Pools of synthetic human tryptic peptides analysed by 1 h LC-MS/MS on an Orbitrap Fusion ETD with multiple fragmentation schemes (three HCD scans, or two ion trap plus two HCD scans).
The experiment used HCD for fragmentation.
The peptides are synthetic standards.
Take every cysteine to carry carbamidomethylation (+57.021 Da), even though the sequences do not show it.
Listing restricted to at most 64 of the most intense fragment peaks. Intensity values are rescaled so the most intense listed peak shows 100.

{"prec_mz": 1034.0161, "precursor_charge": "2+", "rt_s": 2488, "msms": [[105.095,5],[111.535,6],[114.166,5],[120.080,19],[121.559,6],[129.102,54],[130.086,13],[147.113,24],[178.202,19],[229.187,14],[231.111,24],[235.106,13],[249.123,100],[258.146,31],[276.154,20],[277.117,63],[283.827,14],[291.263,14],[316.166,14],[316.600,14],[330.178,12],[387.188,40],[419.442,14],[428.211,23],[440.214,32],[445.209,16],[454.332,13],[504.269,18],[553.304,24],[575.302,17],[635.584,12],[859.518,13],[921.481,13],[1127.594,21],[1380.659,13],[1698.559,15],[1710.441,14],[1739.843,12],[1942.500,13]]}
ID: EFVSFSDKPVDQIAVEEK
Probability: 90%
Formula: C93H143N21O32 | Theoretical neutral mass: 2066.0208 Da | Precursor error: -1.5 ppm | Matched intensity: 63%
Fragment annotation: 249.12 (a2), 277.12 (b2), 129.10 (y1-H2O), 387.19 (y3-H2O), 440.21 (int. PVDQ), 258.15 (y2-H2O), 147.11 (y1), 428.21 (int. SDKP), 1127.59 (y10), 276.15 (y2), 120.08 (immonium F), 504.27 (y4), 575.30 (y5), 445.21 (b4-H2O), 130.09 (y1-NH3), 235.11 (int. SF)